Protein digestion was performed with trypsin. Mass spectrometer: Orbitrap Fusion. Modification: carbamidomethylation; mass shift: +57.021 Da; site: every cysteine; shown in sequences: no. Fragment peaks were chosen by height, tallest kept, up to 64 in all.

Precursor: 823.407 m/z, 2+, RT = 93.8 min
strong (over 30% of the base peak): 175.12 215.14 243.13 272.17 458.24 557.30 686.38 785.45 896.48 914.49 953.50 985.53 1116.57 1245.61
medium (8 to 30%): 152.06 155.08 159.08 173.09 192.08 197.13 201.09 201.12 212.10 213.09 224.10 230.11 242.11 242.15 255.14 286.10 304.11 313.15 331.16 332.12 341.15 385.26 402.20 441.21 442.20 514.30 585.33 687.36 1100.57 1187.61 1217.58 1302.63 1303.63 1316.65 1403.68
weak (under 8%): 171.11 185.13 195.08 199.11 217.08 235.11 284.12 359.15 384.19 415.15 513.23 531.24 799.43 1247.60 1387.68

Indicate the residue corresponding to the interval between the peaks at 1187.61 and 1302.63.
Spacing 115.02 -> aspartate (D), residue mass 115.03.

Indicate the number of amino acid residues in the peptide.
Residue count: 15.

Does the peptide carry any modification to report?
No.

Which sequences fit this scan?
IETDSFGPLEVPADR
Probability correct: 99%

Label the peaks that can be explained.
953.50 y9+, 458.24 y4+, 896.48 y8+, 175.12 y1+, 557.30 y5+, 243.13 b2+, 215.14 a2+, 1100.57 y10+, 1187.61 y11+, 1403.68 y13+, 441.21 y4-NH3+, 304.11 TDS internal, 1303.63 y12+ iso1, 286.10 TDS-H2O internal, 1302.63 y12+, 284.12 PAD internal, 799.43 y7+
Apparently also in the isolation window: ATSAAEMAEVTAEIPR/2 at m/z 823.91, with 173.09 b2+, 272.17 y2+, 331.16 b4+, 385.26 y3+, 402.20 b5+, 514.30 y4+, 531.24 b6+, 585.33 y5+, 785.45 y7+, 914.49 y8+, 985.53 y9+, 1116.57 y10+, 1245.61 y11+, 1316.65 y12+, 1387.68 y13+